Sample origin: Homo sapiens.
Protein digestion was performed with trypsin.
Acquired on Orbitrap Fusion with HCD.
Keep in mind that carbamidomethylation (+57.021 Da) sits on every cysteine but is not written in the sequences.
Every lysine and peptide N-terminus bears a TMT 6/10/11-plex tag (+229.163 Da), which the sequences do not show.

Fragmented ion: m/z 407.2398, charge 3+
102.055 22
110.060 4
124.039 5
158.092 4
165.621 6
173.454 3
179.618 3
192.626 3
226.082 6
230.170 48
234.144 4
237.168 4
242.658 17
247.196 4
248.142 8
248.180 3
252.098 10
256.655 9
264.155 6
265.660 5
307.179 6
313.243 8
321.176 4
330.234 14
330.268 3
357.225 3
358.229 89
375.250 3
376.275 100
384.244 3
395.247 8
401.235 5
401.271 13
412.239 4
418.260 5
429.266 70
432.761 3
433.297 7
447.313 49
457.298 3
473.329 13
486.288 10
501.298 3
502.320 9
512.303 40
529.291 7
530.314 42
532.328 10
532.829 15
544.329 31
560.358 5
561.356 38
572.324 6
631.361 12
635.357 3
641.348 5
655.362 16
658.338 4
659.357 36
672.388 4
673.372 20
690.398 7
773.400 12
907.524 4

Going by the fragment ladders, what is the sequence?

The precursor m/z of 407.2398 at charge 3+ translates to a neutral mass of 1218.698 Da.

Beginning at water plus a proton (19.018), read the y ions from the C-terminus:
y1 376.275: +357.257 = K(+229.16)
y2 447.313: +71.038 = A
y3 561.356: +114.043 = N
y4 690.398: +129.042 = E
How far from the last y ion to MH+? 529.31 = a gap, not read here

b ions, from the N-terminus, starting at a proton (1.007):
b1 358.229: +357.222 = Q with the terminal +229.16
b2 429.266: +71.037 = A
b3 530.314: +101.048 = T
b4 659.357: +129.043 = E
b5 773.400: +114.043 = N
Spacing between the final b ion and MH+ minus water: 428.29 = possibly A + K(+229.16)

The spectrum is assigned to QATENAK, calculated mass 1218.697 Da.

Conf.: 0.99
Peak assignments:
| m/z | ion |
|---|---|
| 102.06 | immonium E |
| 230.17 | tag ion |
| 330.23 | a1 |
| 358.23 | b1 |
| 376.28 | y1 |
| 401.24 | parent-H2O+++ |
| 401.27 | a2 |
| 412.24 | b2-NH3 |
| 429.27 | b2 |
| 447.31 | y2 |
| 502.32 | a3 |
| 512.30 | b3-H2O |
| 530.31 | b3 |
| 544.33 | y3-NH3 |
| 561.36 | y3 |
| 631.36 | a4 |
| 641.35 | b4-H2O |
| 659.36 | b4 |
| 672.39 | y4-H2O |
| 673.37 | y4-NH3 |
| 690.40 | y4 |
| 773.40 | b5 |